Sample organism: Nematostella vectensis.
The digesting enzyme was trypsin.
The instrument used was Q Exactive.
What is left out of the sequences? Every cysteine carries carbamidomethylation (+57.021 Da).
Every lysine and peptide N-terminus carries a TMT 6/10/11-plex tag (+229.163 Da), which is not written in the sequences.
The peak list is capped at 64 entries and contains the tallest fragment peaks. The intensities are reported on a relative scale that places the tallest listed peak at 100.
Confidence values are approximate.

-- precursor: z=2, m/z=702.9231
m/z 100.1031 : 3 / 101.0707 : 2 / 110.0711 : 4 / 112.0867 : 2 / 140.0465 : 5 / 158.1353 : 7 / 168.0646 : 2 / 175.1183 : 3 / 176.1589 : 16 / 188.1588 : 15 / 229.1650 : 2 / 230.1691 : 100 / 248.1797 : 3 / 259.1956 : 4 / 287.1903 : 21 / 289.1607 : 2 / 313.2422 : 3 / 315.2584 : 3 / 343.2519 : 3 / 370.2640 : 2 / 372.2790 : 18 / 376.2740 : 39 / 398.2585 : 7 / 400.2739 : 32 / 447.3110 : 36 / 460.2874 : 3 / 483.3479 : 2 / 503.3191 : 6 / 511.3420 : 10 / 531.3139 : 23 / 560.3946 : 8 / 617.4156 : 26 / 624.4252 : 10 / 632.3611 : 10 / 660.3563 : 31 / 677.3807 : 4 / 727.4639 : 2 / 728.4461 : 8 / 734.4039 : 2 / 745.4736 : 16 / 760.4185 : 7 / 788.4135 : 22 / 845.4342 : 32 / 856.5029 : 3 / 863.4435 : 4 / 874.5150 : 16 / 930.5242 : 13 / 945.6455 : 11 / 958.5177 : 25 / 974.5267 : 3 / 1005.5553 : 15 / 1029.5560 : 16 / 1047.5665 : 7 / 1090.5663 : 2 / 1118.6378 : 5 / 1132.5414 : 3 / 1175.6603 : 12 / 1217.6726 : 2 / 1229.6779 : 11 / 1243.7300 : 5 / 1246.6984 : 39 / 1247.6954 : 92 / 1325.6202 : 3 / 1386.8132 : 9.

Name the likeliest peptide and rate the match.
GLMEQGIAK (confidence 90%)

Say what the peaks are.
101.0707: Q immonium
230.1691: whole tag
259.1956: a1
287.1903: b1
372.2790: a2
376.2740: y1
400.2739: b2
447.3110: y2
503.3191: a3
531.3139: b3
560.3946: y3
617.4156: y4
632.3611: a4
660.3563: b4
728.4461: y5-NH3
745.4736: y5
760.4185: a5
788.4135: b5
845.4342: b6
856.5029: y6-H2O
874.5150: y6
930.5242: a7
958.5177: b7
1005.5553: y7
1029.5560: b8
1118.6378: y8

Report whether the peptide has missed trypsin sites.
No missed cleavages.

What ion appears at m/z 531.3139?
The ion observed at m/z 531.3139 is b3. It represents the first 3 residues (GLM), charge 1+.

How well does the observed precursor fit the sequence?
Error +7.4 ppm vs. calculated m/z 702.9179.

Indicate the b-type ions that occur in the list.
b1, b2, b3, b4, b5, b6, b7 and b8.